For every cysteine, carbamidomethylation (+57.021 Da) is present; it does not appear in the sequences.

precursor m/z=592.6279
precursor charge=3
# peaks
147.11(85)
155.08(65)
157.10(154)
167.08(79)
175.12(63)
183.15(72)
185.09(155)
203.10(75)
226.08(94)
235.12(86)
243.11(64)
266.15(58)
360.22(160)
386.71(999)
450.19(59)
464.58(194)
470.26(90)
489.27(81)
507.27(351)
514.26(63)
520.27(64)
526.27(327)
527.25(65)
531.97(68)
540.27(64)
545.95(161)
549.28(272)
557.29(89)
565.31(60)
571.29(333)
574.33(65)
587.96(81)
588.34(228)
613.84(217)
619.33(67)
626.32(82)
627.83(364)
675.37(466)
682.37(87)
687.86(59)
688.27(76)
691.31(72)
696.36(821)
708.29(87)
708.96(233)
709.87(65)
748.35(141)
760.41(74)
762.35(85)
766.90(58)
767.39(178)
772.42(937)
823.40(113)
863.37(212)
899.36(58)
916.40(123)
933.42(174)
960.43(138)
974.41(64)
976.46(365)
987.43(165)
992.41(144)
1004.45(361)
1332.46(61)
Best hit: NQDFRGSAGAPSVENVK
Reliability: 99%
Theoretical neutral mass: 1774.8598 Da
Precursor error: +1.2 ppm
Matched intensity: 48%
Bond coverage: 9 of 16
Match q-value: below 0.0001
Measured neutral mass: 1774.862 Da
Order not fixed by the main ion series: N1-Q2, F4-G9, N15-V16
Marked peaks:
| m/z | ion |
|---|---|
| 147.11 | y1 |
| 157.10 | internal-PS-CO |
| 167.08 | internal-PS-H2O |
| 185.09 | internal-PS |
| 226.08 | b2-NH3 |
| 243.11 | b2 |
| 360.22 | y3 |
| 386.71 | y7^2 |
| 489.27 | y4 |
| 527.25 | internal-PSVEN |
| 549.28 | y12-H2O^2 |
| 588.34 | y5 |
| 626.32 | internal-PSVENV |
| 675.37 | y6 |
| 709.87 | y14^2 |
| 767.39 | y15^2 |
| 772.42 | y7 |
| 916.40 | b9-NH3 |
| 933.42 | b9 |
| 976.46 | a10 |
| 987.43 | b10-NH3 |
| 1004.45 | b10 |

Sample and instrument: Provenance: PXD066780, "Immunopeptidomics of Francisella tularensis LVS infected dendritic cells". The peptides were analyzed without enzymatic digestion. Instrument for these spectra: Q Exactive.